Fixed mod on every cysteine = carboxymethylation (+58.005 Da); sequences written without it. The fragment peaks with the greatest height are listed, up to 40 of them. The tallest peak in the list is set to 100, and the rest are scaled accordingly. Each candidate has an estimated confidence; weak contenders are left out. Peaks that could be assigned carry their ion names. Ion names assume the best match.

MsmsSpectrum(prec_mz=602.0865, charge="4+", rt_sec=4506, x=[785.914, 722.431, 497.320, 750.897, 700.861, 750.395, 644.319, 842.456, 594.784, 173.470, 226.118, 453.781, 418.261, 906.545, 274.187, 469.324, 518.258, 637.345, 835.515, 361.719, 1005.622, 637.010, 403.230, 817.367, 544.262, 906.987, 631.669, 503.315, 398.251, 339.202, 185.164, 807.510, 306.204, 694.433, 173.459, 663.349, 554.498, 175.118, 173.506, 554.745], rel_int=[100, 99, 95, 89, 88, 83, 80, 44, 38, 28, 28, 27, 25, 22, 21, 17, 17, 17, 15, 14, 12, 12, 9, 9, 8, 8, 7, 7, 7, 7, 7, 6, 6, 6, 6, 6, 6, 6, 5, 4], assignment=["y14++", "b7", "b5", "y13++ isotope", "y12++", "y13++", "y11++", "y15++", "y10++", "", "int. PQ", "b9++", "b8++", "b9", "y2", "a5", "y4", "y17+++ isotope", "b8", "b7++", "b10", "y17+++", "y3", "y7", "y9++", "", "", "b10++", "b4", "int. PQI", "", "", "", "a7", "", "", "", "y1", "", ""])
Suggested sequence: RALGVPQIAVLVTNRPSDDEVR
Certainty: high
PTMs: none | Theoretical neutral mass: 2404.3187 Da | Explained intensity: 92% | Bonds covered: 14 of 21 | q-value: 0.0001 | Order taken from the database: R1-G4, P6-Q7, N14-R15, P16-D18

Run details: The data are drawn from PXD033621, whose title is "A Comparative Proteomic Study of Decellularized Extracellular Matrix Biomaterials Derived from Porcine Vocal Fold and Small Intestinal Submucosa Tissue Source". Source species: Sus scrofa. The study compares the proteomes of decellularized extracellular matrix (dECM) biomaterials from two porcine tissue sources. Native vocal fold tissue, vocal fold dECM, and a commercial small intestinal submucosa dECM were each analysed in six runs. Sample details: material: small intestinal submucosa; treatment: decellularized (commercial). Enzyme: trypsin. Analysis was carried out on Orbitrap Fusion.